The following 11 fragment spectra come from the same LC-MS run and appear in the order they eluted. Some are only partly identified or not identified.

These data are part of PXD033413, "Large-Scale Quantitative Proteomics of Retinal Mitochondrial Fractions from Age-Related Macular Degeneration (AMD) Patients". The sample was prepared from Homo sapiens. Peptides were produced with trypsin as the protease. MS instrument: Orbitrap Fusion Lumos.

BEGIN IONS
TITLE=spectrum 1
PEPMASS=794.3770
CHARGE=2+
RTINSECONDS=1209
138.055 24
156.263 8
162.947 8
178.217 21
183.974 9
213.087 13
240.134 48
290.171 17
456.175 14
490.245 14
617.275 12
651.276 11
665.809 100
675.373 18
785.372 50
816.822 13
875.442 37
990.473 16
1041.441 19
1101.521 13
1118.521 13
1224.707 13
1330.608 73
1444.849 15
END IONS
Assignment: EKPDQDAEGKAEE[Methyl]K 85%
Chemical formula: C65H106N18O28; Calculated mass: 1586.7424 Da; Protein: Brain acid soluble protein 1 (BASP1, P80723); Protein positions: 56-69; Species: Homo sapiens
Annotated peaks: 665.809 is y12(2+), 1330.608 is y12, 785.372 is p-H2O(2+), 240.134 is b2-H2O, 875.442 is y8, 675.373 is y6, 290.171 is y2, 990.473 is y9, 490.245 is y4, 1101.521 is y10-NH3, 1118.521 is y10, 213.087 is int(PD), 617.275 is y11(2+)

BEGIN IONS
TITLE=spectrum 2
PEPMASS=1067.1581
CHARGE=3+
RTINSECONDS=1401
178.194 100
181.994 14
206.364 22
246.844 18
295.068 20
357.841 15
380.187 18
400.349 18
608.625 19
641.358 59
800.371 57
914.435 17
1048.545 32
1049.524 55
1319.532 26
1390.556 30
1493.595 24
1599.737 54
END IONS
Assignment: no reliable match

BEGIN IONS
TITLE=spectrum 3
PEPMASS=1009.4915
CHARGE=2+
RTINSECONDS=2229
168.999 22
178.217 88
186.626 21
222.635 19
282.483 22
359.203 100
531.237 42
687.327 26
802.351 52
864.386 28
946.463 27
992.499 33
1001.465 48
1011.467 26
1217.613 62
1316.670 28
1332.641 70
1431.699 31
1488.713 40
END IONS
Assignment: KGTENGVN[Deamidated]GTLTSNVADSPR 80%; else KGTEN[Deamidated]GVNGTLTSNVADSPR 5%
The fragments leave the site open.
Protein: Translocating chain-associated membrane protein 1 (TRAM1, Q15629); Protein positions: 348-367; Species: Homo sapiens
Annotated peaks, taking the likeliest candidate: 359.203 is y3, 1332.641 is y13, 1217.613 is y12, 1488.713 is y15, 1431.699 is y14, 946.463 is y9

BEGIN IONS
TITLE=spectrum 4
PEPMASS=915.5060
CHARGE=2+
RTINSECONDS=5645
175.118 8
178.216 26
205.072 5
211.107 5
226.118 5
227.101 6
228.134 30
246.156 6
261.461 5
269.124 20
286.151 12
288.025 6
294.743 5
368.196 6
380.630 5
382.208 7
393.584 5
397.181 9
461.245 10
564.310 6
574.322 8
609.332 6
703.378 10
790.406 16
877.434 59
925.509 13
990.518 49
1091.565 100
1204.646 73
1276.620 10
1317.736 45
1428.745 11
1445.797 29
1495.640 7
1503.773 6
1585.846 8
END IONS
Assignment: VQ[Deamidated]RQLLTLSSELSQAR 50%; else VQRQ[Deamidated]LLTLSSELSQAR 40%
Protein: Ezrin (EZR, P15311); Protein positions: 527-542; Species: Homo sapiens
Annotated peaks, taking the likeliest candidate: 1091.565 is y10, 1204.646 is y11, 877.434 is y8, 990.518 is y9, 1317.736 is y12, 1445.797 is y13, 790.406 is y7, 286.151 is int(Q[Deamidated]R), 1428.745 is y13-NH3, 461.245 is y4, 703.378 is y6, 175.118 is y1, 574.322 is y5, 368.196 is b3-NH3, 609.332 is b5-NH3, 246.156 is y2, 211.107 is b2-H2O

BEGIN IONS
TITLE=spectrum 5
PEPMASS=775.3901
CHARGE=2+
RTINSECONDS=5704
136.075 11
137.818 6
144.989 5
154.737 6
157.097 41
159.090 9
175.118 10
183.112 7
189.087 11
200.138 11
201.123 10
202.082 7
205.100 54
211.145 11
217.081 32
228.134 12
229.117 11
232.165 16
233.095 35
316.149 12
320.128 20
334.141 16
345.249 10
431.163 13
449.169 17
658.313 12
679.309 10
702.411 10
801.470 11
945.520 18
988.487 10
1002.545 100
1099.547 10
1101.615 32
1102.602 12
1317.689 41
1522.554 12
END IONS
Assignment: no confident match

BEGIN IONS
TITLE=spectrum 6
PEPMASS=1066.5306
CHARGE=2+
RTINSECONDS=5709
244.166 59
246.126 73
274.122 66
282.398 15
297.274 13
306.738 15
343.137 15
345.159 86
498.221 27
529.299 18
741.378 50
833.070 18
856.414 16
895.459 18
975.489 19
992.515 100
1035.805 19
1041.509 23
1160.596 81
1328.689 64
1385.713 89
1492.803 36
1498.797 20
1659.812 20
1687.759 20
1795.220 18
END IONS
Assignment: WSSLC[Carbamidomethyl]LGPAPAPPGPVSPEGR 90%
Chemical formula: C95H146N26O28S; Calculated mass: 2131.0521 Da; Protein: ADP-dependent glucokinase (ADPGK, Q9BRR6); Protein positions: 36-56; Species: Homo sapiens
Annotated peaks: 992.515 is y10, 1385.713 is y15, 1160.596 is y12, 246.126 is a2, 274.122 is b2, 1328.689 is y14, 741.378 is y7, 1498.797 is y16, 975.489 is y10-NH3, 895.459 is y9, 343.137 is b3-H2O

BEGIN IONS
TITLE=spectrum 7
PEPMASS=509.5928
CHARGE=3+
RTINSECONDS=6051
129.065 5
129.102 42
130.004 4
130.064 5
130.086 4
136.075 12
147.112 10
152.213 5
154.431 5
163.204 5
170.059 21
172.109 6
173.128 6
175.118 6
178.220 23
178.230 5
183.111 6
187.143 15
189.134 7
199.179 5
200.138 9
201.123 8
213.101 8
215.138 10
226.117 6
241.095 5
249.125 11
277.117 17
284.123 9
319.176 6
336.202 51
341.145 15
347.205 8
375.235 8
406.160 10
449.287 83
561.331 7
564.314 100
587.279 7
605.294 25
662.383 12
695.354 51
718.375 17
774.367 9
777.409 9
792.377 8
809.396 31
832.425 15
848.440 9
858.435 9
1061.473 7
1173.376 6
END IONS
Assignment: AKFEELNMDLFR[Methyl] 90%
Chemical formula: C69H107N17O20S; Calculated mass: 1525.7599 Da; Protein: Endoplasmic reticulum chaperone BiP (HSPA5, P11021); Protein positions: 325-336; Species: Homo sapiens
Annotated peaks: 564.314 is y4, 449.287 is y3, 336.202 is y2, 695.354 is y5, 809.396 is y6, 605.294 is b5, 718.375 is b6, 277.117 is int(FE), 832.425 is b7, 249.125 is int(FE-CO), 406.160 is int(FEE), 200.138 is b2, 792.377 is y6-NH3, 347.205 is b3, 587.279 is b5-H2O, 189.134 is y1, 172.109 is y1-NH3, 183.111 is b2-NH3, 319.176 is y2-NH3

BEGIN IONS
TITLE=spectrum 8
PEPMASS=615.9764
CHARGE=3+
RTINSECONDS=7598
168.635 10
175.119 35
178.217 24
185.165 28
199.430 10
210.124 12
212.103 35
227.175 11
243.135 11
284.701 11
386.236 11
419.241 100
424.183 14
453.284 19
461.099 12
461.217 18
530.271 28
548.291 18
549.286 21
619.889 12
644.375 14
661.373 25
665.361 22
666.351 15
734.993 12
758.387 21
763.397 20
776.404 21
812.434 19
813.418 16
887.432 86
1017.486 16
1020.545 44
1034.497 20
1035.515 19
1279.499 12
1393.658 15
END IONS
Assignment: KIPNPDFFED[Dehydrated]LEPFR 75%; else KIPNPDFFE[Dehydrated]DLEPFR 15%
The fragments leave the site open.
Protein: Calnexin (CANX, P27824); Protein positions: 401-415; Species: Homo sapiens
Annotated peaks, taking the likeliest candidate: 419.241 is y3, 887.432 is y7, 212.103 is int(PN), 175.119 is y1, 530.271 is y4-H2O, 661.373 is y5, 665.361 is b6, 758.387 is y6, 1034.497 is y8, 453.284 is b4, 812.434 is b7, 548.291 is y4, 1017.486 is y8-NH3, 1393.658 is y11, 424.183 is int(PNPD), 210.124 is y3(2+), 243.135 is int(LE)

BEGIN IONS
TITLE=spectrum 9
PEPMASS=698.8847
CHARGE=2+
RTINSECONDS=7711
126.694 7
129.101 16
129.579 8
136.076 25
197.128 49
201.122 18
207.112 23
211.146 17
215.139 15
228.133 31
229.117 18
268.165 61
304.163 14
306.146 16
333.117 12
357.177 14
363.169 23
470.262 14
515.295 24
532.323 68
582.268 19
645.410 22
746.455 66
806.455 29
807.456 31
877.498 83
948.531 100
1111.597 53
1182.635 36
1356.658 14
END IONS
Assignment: LTAYAMTIPFVR[Methyl] 85%
Chemical formula: C66H105N15O16S; Calculated mass: 1395.7584 Da; Protein: Trifunctional enzyme subunit alpha, mitochondrial (HADHA, P40939); Protein positions: 268-279; Species: Homo sapiens
Annotated peaks: 948.531 is y8, 877.498 is y7, 532.323 is y4, 746.455 is y6, 268.165 is b3-H2O, 1111.597 is y9, 197.128 is b2-H2O, 1182.635 is y10, 136.076 is imm Y, 515.295 is y4-NH3, 645.410 is y5, 211.146 is int(IP), 306.146 is int(AYA), 215.139 is b2

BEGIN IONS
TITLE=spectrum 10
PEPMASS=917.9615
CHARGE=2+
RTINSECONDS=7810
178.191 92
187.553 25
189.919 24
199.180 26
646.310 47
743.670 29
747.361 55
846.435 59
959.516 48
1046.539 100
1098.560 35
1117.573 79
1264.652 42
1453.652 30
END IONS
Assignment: LLDDNFASIVTGVEEGR 90%
Chemical formula: C79H127N21O29; Calculated mass: 1833.9109 Da
Annotated peaks: 1046.539 is y10, 1117.573 is y11, 846.435 is y8, 747.361 is y7, 959.516 is y9, 646.310 is y6, 1264.652 is y12, 199.180 is a2

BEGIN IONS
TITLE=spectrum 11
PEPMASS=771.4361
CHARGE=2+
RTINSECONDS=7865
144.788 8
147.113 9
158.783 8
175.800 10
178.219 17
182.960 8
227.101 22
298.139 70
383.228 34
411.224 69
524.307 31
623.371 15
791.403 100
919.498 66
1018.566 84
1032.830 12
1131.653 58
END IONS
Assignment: PEAIIVKPSDIFGR 90%
Chemical formula: C71H116N18O20; Calculated mass: 1540.8613 Da; Protein: NADH dehydrogenase [ubiquinone] 1 alpha subcomplex subunit 9, mitochondrial (NDUFA9, Q16795); Protein positions: 196-209; Species: Homo sapiens
Annotated peaks: 791.403 is y7, 1018.566 is y9, 298.139 is b3, 411.224 is b4, 919.498 is y8, 1131.653 is y10, 383.228 is a4, 524.307 is b5, 227.101 is b2, 623.371 is b6